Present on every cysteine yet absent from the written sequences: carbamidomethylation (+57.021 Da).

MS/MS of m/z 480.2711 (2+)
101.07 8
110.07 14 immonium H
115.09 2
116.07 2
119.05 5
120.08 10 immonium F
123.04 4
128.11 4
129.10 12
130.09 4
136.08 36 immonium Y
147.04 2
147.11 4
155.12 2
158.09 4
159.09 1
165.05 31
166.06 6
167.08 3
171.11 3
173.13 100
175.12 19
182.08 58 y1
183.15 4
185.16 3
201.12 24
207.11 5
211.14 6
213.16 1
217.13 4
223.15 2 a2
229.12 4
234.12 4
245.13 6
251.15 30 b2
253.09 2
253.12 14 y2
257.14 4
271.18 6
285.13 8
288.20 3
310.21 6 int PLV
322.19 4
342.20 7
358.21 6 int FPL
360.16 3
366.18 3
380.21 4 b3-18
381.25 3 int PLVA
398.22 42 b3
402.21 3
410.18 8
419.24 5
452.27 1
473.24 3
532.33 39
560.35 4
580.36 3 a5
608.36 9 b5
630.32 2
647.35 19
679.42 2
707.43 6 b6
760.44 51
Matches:
* IHFPLVAY (95%)
Modified residues: none; Molecular formula: C49H70N10O10; Calculated monoisotopic mass: 958.5276 Da; Mass error: +0.0 ppm; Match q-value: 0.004; Protein: Tubulin alpha-B chain (tba-2, P38669); Residues: 265-272; Organism: Neurospora crassa; Precursor neutral mass: 958.528 Da; Order not shown by the fragments: I1-H2, P4-L5

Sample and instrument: Organism: Neurospora crassa. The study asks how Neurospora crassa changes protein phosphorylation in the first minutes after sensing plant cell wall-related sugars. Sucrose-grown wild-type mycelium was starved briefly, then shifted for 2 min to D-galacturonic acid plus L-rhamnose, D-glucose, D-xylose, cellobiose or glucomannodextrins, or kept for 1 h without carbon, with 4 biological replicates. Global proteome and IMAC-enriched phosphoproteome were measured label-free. Sample conditions: strain: FGSC 2489; genotype: wild type; medium: Vogel's salts, pre-grown on 2% sucrose; treatment: glucomannodextrins; dose: 2 mM; time: 2 minute. Protease for the digest: trypsin. For these measurements the instrument was Q Exactive.